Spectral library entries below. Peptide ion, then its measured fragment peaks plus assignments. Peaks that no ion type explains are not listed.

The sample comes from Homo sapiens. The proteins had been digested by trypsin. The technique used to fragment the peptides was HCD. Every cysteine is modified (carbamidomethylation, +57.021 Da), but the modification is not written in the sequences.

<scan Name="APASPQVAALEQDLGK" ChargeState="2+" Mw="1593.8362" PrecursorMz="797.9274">
<mz_values>101.071 129.102 130.087 141.102 147.113 169.097 186.123 204.134 226.119 242.150 256.129 299.172 309.155 317.219 325.188 327.166 634.845 635.345 762.397 788.911 789.405 873.458 944.502 1043.578 1268.688</mz_values>
<intensity_values>34.2 86.2 54.7 47.3 100.0 60.2 15.4 57.0 47.1 17.7 15.6 26.0 17.6 16.0 32.8 46.6 41.4 47.3 29.4 15.2 36.7 29.6 64.7 15.2 78.8</intensity_values>
<annotation>"immonium Q" "y1-H2O" "y1-NH3" "a2" "y1" "b2" "y2-H2O" "y2" "int PQ" "int VAA" "int PAS" "a4" "b4-H2O" "y3" "int PQV" "b4" "y12²⁺" "y12²⁺ iso1" "y15²⁺" "precursor-H2O²⁺" "precursor-NH3²⁺" "y8" "y9" "y10" "y12"</annotation>
</scan>
Estimated probability: 0.99

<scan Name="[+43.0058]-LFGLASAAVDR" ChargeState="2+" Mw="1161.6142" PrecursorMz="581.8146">
<mz_values>86.097 120.081 129.102 143.117 157.097 171.113 175.119 205.096 304.164 318.180 361.187 389.216 460.250 531.284 618.319 689.356 802.434 859.462 1006.520</mz_values>
<intensity_values>100.0 79.9 87.9 4.7 51.8 3.9 66.8 7.0 40.6 19.0 63.8 4.1 6.7 6.0 46.1 54.7 8.3 39.6 21.0</intensity_values>
<annotation>"immonium L/I" "immonium F" "a1" "int GL-CO" "b1" "int GL" "y1" "int FG" "b2" "int FGL" "b3" "y3" "y4" "y5" "y6" "y7" "y8" "y9" "y10"</annotation>
</scan>
Estimated probability: 0.99

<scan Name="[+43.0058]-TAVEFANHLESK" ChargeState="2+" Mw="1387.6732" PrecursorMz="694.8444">
<mz_values>110.072 120.081 129.102 147.113 171.113 198.087 201.123 216.098 229.118 234.144 243.134 287.171 315.165 444.208 473.245 537.766 587.300 613.323 622.817 727.369 798.409 945.479 1074.521 1155.539</mz_values>
<intensity_values>20.5 33.5 44.6 39.0 23.7 100.0 30.7 54.6 22.0 50.0 14.5 39.8 69.5 34.3 17.8 17.8 50.1 14.5 27.2 25.7 52.2 79.2 75.9 14.6</intensity_values>
<annotation>"immonium H" "immonium F" "y1-H2O" "y1" "int AV" "b2-H2O" "int VE-CO" "b2" "int VE" "y2" "int LE" "a3" "b3" "b4" "y8²⁺" "y9²⁺" "y10²⁺" "y5" "y11²⁺" "y6" "y7" "y8" "y9" "b10"</annotation>
</scan>
Estimated probability: 0.99

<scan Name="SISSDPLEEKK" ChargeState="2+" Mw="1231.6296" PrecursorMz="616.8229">
<mz_values>86.097 102.055 129.102 130.086 147.113 173.129 201.124 275.208 288.156 490.211 516.765 743.429 945.484 1032.523</mz_values>
<intensity_values>22.2 4.2 27.4 8.2 18.5 100.0 42.3 7.0 3.8 4.1 18.0 39.9 11.5 49.0</intensity_values>
<annotation>"immonium L/I" "immonium E" "y1-H2O" "y1-NH3" "y1" "a2" "b2" "y2" "b3" "b5" "y9²⁺" "y6" "y8" "y9"</annotation>
</scan>
Estimated probability: 0.99

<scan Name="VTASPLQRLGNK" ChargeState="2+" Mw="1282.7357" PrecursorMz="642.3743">
<mz_values>101.071 129.102 130.087 147.113 159.077 173.129 183.113 201.123 244.165 254.150 260.124 341.182 359.193 454.773 463.283 506.799 542.318 587.364 592.839 633.364 715.419 908.535 925.558 1012.590 1083.628</mz_values>
<intensity_values>10.3 38.8 20.6 34.2 9.1 36.1 35.6 40.0 9.5 35.9 8.2 9.6 13.0 9.8 58.2 38.7 26.4 9.7 41.0 14.2 17.8 11.0 100.0 30.3 41.6</intensity_values>
<annotation>"immonium Q" "y1-H2O" "y1-NH3" "y1" "int AS" "a2" "b2-H2O" "b2" "a3" "b3-H2O" "int TAS" "b4-H2O" "b4" "y8-NH3²⁺" "y8²⁺" "y9²⁺" "y10²⁺" "y5" "y11²⁺" "precursor-H2O²⁺" "y6" "y8-NH3" "y8" "y9" "y10"</annotation>
</scan>
Estimated probability: 0.99